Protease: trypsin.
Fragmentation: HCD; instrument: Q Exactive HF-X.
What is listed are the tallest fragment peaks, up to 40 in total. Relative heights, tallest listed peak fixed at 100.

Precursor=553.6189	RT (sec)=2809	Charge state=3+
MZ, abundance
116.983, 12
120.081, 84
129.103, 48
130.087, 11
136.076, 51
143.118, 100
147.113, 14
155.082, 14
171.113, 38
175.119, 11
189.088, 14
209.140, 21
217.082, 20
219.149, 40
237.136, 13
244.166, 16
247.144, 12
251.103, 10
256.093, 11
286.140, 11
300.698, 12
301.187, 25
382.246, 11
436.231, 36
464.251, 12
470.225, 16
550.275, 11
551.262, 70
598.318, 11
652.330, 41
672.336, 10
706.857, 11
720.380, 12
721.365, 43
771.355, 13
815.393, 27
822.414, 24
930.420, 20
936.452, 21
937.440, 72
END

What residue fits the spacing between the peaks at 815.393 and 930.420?
With a residue mass of 115.027, aspartate (D) matches the gap of 115.027.

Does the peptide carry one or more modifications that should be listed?
None to report.

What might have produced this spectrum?
FVKPGVTDYTSYGPK 99%

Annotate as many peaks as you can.
147.11 -> y1; 244.17 -> y2; 301.19 -> y3; 464.25 -> y4; 652.33 -> y6; 815.39 -> y7; 930.42 -> y8; 706.86 -> y13(2+); 247.14 -> b2; 129.10 -> y1-H2O; 130.09 -> y1-NH3; 219.15 -> a2; 382.25 -> internal VKPG; 470.23 -> internal PGVTD; 120.08 -> imm F; 136.08 -> imm Y